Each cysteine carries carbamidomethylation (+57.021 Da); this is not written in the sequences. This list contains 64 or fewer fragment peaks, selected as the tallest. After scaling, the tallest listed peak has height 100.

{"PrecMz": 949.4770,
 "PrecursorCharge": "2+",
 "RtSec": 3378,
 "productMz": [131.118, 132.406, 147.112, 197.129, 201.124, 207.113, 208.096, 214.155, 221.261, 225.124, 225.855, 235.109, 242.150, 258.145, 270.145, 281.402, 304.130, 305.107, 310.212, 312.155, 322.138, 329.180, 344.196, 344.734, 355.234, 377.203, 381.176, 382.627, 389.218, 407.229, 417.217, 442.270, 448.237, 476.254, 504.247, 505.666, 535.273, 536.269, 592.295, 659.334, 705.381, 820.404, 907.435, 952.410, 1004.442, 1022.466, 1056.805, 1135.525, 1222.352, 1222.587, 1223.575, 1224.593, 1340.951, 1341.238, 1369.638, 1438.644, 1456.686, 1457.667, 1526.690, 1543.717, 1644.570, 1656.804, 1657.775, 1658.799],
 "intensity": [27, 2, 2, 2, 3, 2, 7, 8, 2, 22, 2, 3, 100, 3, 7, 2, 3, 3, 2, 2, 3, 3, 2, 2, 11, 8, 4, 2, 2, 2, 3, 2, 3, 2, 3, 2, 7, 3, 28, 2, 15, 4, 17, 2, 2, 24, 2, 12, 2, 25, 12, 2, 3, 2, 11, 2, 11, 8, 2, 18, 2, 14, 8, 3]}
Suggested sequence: LQISSFSIDSDIGSATEK
Chance of being right: 0.99
Also possible: none in contention
PTMs: none
Formula: C81H132N20O32
Calculated mass: 1896.9317 Da
Explained intensity: 72%
Cleavages seen: 14 of 17
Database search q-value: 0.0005
Protein match: Protein transport protein SEC31 (SMACR_06728, A0A8S8ZL78)
Residues: 384-401
Taxon: Sordaria macrospora
Residues the ladder does not order: L1-Q2, S7-I8, T16-E17
Fragment annotation: 147.112 = y1, 201.124 = int(IS), 207.113 = int(SF-CO), 214.155 = a2, 225.124 = b2-NH3, 235.109 = int(SF), 242.150 = b2, 258.145 = y2-H2O, 304.130 = int(SSF-H2O), 322.138 = int(SSF), 329.180 = int(QIS), 355.234 = b3, 377.203 = y3, 442.270 = b4, 448.237 = y4, 535.273 = y5, 592.295 = y6, 659.334 = b6-NH3, 705.381 = y7, 820.404 = y8, 907.435 = y9, 1004.442 = y10-H2O, 1022.466 = y10, 1222.587 = y12, 1369.638 = y13, 1456.686 = y14, 1526.690 = y15-NH3, 1543.717 = y15, 1656.804 = y16

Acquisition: Material from Sordaria macrospora was analysed. Recorded for this sample: genotype: wild type; medium: SWG medium. Digested with trypsin. Instrument: Q Exactive HF (fragmentation by HCD).